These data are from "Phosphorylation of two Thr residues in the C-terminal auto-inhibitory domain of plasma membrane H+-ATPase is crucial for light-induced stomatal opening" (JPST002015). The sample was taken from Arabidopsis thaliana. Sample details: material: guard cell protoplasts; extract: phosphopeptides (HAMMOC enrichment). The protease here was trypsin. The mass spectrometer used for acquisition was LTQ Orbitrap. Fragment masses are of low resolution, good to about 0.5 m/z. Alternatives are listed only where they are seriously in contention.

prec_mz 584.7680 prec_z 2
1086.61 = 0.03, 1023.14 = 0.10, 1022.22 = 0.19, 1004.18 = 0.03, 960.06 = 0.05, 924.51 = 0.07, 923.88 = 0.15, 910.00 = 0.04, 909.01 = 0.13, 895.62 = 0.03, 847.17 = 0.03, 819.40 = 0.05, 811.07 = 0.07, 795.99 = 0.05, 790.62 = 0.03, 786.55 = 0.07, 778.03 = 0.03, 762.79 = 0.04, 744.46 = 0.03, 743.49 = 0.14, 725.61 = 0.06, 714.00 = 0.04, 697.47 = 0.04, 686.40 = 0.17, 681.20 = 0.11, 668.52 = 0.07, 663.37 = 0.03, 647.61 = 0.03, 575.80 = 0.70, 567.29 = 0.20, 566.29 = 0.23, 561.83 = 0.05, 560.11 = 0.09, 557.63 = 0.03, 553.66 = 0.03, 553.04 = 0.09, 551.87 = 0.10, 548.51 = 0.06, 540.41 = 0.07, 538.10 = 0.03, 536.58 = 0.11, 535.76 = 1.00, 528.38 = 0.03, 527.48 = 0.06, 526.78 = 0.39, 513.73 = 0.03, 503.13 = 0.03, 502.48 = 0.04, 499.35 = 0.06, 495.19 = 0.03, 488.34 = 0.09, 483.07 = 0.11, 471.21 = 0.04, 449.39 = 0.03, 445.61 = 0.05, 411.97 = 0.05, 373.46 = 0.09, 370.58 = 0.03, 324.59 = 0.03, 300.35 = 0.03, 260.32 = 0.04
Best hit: (pyro)-QS(ph)FGPTDILK
Est. probability: 0.99
PTMs: cyclisation to pyroglutamate on the N-terminus and phosphorylation on S2; Molecular formula: C50H78N11O19P; Theoretical neutral mass: 1167.5213 Da; Precursor error: +0.1 ppm; Intensity explained: 49%
Fragment matches:
  260.32 y2
  373.46 y3
  488.34 y4
  686.40 y6
  743.49 y7
  483.07 b4
  681.20 b6
  1022.22 b9
  471.21 y4-NH3
  668.52 y6-H2O
  924.51 b9-H3PO4
  535.76 prec-H3PO4++
  575.80 prec-H2O++
  744.46 y7 13C
  1023.14 b9 13C